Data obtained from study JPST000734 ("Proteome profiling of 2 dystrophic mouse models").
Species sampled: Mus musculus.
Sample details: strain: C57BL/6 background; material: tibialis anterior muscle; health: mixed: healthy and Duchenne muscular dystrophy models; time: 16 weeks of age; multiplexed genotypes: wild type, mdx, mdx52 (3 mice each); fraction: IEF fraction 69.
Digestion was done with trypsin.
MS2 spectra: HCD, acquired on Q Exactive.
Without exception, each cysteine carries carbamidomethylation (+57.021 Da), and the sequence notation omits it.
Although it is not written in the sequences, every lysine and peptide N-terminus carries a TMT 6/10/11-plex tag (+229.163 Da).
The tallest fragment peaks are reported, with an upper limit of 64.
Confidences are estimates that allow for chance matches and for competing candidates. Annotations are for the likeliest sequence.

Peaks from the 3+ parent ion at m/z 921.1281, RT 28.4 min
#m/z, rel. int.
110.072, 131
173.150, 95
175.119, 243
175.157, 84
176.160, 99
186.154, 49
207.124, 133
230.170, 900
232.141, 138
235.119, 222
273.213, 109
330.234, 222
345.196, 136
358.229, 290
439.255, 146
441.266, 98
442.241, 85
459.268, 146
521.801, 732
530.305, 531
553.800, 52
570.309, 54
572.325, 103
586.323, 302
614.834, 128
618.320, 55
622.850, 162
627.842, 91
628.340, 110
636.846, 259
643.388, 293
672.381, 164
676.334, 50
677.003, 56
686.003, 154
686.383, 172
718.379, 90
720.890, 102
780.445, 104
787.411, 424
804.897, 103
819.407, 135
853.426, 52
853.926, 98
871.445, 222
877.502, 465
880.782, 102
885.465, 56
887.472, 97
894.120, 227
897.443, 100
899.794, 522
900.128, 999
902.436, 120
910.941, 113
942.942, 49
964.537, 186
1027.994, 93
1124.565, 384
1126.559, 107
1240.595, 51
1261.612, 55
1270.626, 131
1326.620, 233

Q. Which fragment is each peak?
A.
mz,ion
110.072,imm(H)
175.119,y1
230.170,whole tag
232.141,y2
330.234,a1
358.229,b1
439.255,y8(2+)
441.266,b2-CH4SO
442.241,y4-NH3
459.268,y4
530.305,y5
553.800,b5(2+)
570.309,b3-CH4SO
618.320,b6(2+)
643.388,y6
718.379,b8(2+)
780.445,y7
819.407,b10(2+)
877.502,y8
899.794,precursor-CH4SO(3+)
900.128,precursor-CH4SO(3+) iso1
942.942,b12(2+)
964.537,y9
1124.565,y10
1326.620,y12

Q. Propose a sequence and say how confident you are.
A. QM[+15.9949]EKDETVSDCSPHIANIGR (confident)

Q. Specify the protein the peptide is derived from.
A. F-actin-capping protein subunit beta (Capzb, P47757), residues 196 to 215.